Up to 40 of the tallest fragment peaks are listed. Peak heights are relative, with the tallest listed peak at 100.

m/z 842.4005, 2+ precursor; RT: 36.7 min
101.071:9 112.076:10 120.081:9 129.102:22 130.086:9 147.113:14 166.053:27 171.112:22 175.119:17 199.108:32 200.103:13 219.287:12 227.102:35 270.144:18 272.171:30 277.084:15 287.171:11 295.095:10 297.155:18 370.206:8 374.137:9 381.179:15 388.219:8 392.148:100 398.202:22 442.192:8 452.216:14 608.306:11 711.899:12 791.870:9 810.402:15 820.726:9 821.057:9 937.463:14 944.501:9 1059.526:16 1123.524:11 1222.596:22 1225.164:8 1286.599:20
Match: TPAQYDASELK[+27.9949]ASM[+15.9949]K, 90%
Mods: formylation on K11 and oxidation on M14
Molecular formula: C71H114N18O27S
Calculated monoisotopic mass: 1682.7822 Da
Error: +2.5 ppm
Explained intensity: 50%
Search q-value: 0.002
Order not fixed by the main ion series: D6-A7, S8-L10, S13-M14
Explained peaks:
101.071 9 immonium Q
112.076 10 ?
120.081 9 ?
129.102 22 y1-H2O+
130.086 9 y1-NH3+
147.113 14 y1+
166.053 27 ?
171.112 22 a2+
175.119 17 ?
199.108 32 b2+
200.103 13 ?
219.287 12 ?
227.102 35 ?
270.144 18 b3+
272.171 30 ?
277.084 15 ?
287.171 11 ?
295.095 10 ?
297.155 18 internal PAQ
370.206 8 a4+
374.137 9 ?
381.179 15 y3+
388.219 8 y4-CH4SO+
392.148 100 ?
398.202 22 b4+
442.192 8 ?
452.216 14 y4+
608.306 11 y5+
711.899 12 ?
791.870 9 y14++
810.402 15 parent-CH4SO++
820.726 9 ?
821.057 9 ?
937.463 14 y8+
944.501 9 y9-CH4SO+
1059.526 16 y10-CH4SO+
1123.524 11 y10+
1222.596 22 y11-CH4SO+
1225.164 8 ?
1286.599 20 y11+

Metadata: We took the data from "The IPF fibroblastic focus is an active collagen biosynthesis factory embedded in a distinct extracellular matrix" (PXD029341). The material is from Homo sapiens. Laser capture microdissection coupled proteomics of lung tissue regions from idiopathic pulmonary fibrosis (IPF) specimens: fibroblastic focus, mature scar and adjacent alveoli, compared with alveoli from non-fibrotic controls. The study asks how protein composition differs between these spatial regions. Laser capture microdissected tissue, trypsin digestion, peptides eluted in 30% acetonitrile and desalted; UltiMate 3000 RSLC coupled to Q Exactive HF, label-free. Recorded for this sample: material: lung tissue, laser capture microdissected; clinical group: non-fibrotic control. Digestion was done with trypsin. Setup: Q Exactive HF, HCD.